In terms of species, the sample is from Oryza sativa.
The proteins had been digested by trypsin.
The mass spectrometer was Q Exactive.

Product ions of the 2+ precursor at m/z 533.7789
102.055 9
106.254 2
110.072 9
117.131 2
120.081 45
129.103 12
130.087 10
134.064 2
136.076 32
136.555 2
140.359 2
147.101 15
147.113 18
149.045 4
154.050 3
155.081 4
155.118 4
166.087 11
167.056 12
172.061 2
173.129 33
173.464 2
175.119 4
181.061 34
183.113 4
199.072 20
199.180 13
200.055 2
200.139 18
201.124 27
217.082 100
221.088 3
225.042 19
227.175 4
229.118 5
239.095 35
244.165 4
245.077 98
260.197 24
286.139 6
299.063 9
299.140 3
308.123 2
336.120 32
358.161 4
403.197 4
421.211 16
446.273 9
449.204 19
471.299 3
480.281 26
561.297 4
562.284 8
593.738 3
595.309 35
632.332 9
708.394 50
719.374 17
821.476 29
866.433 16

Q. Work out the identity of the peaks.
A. 120.081 (imm. F), 173.129 (a2), 201.124 (b2), 719.374 (y7), 866.433 (y8), 632.332 (y6), 446.273 (y4), 175.119 (y1), 183.113 (b2-H2O), 561.297 (y5)

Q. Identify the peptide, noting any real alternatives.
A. SLFSADAISR
Assignment confidence: 95%
Looks chimeric with: DEIIDGYIK [z=2] - 147.113 (y1), 245.077 (b2), 260.197 (y2), 358.161 (b3), 480.281 (y4), 595.309 (y5), 708.394 (y6), 821.476 (y7)